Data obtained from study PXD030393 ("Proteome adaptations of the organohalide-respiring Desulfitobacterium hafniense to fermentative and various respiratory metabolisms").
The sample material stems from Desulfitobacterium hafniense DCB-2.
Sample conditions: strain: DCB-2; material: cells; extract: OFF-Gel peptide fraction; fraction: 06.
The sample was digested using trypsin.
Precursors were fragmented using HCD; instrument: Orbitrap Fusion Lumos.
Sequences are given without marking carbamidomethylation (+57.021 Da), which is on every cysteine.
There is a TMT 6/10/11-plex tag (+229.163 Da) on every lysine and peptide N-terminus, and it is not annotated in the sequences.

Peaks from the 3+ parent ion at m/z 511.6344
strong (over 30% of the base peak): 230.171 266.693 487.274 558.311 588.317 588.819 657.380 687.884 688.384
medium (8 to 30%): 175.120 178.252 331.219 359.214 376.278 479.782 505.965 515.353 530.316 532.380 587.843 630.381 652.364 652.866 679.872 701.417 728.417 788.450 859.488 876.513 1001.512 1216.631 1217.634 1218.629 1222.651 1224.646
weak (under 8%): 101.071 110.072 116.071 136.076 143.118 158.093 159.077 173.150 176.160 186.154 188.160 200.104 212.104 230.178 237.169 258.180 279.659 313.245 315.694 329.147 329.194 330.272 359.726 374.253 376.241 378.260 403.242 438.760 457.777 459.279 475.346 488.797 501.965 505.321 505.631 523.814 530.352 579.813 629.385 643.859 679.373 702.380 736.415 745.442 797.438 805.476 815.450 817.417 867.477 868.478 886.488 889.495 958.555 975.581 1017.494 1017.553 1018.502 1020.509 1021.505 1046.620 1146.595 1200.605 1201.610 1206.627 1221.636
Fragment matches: 101.07 [imm Q], 159.08 [int(AS)], 200.10 [int(QA)], 230.17 [whole tag], 258.18 [y(2)-NH3²⁺], 266.69 [y(2)²⁺], 315.69 [y(3)-NH3²⁺], 331.22 [a(1)], 359.21 [b(1)], 359.73 [y(4)²⁺], 376.28 [y(1)], 403.24 [y(5)²⁺], 438.76 [y(6)²⁺], 459.28 [a(2)], 479.78 [y(7)-NH3²⁺], 487.27 [b(2)], 505.63 [parent-H2O³⁺], 515.35 [y(2)-NH3], 523.81 [y(8)²⁺], 530.32 [a(3)], 532.38 [y(2)], 558.31 [b(3)], 587.84 [y(9)²⁺], 629.39 [a(4)], 630.38 [y(3)-NH3], 657.38 [b(4)], 701.42 [y(4)-NH3], 728.42 [b(5)], 788.45 [y(5)-NH3], 797.44 [b(6)-H2O], 805.48 [y(5)], 815.45 [b(6)], 859.49 [y(6)-NH3], 868.48 [b(7)-H2O], 876.51 [y(6)], 886.49 [b(7)], 958.56 [y(7)-NH3], 975.58 [y(7)], 1001.51 [b(8)], 1046.62 [y(8)]
Best candidate: EQAVASADRK
Conf.: very high
PTMs: only the fixed ones; Elemental formula: C59[13C]8H115N17[15N]2O21; Calculated monoisotopic mass: 1531.8724 Da; Precursor mass error: +5.8 ppm; Explained intensity: 51%; Bonds covered: 9 of 9; Protein: ATP phosphoribosyltransferase regulatory subunit (hisZ, B8FP16); Order not shown by the fragments: none